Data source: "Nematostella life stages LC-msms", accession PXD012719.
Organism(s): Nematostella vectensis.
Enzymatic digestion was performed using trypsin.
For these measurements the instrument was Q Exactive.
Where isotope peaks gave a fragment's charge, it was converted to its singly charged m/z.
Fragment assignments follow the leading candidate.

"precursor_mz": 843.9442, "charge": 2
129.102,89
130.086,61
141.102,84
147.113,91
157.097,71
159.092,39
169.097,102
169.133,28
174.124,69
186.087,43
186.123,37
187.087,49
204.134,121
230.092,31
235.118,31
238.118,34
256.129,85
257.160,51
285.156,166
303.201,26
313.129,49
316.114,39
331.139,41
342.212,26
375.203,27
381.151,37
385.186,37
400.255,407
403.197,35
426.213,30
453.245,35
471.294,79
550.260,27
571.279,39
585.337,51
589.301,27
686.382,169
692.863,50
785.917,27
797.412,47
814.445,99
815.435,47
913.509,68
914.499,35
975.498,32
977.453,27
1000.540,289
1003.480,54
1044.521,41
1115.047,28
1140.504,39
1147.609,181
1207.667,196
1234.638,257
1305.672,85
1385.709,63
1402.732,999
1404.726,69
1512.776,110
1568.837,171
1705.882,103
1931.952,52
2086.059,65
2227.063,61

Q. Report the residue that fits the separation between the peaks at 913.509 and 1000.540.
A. The distance between the peaks is 87.031, which fits the residue mass of serine (S), 87.032.

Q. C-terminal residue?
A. The residue is lysine (K).

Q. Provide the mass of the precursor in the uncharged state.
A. The neutral mass is 1685.874 Da, from (m/z − 1.00728) × 2.

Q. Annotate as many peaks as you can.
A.
* 129.10 = a2
* 130.09 = y1-NH3
* 141.10 = internal PA-CO
* 147.11 = y1
* 157.10 = b2
* 169.10 = internal PA
* 186.09 = internal GQ
* 186.12 = y2-H2O
* 204.13 = y2
* 238.12 = internal PAS-H2O
* 256.13 = internal PAS
* 257.16 = a3
* 285.16 = b3
* 303.20 = y3
* 400.26 = y4
* 403.20 = internal PASF
* 453.25 = b5
* 471.29 = y5
* 585.34 = y6
* 589.30 = internal PASFSV
* 686.38 = y7
* 692.86 = y14-H2O^2+
* 797.41 = y8-NH3
* 814.45 = y8
* 913.51 = y9
* 1000.54 = y10
* 1147.61 = y11
* 1234.64 = y12
* 1305.67 = y13
* 1385.71 = y14-NH3
* 1402.73 = y14
* 1512.78 = y15-H2O

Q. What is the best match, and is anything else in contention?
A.
1) VGQPASFSVQTNAPVGK - secure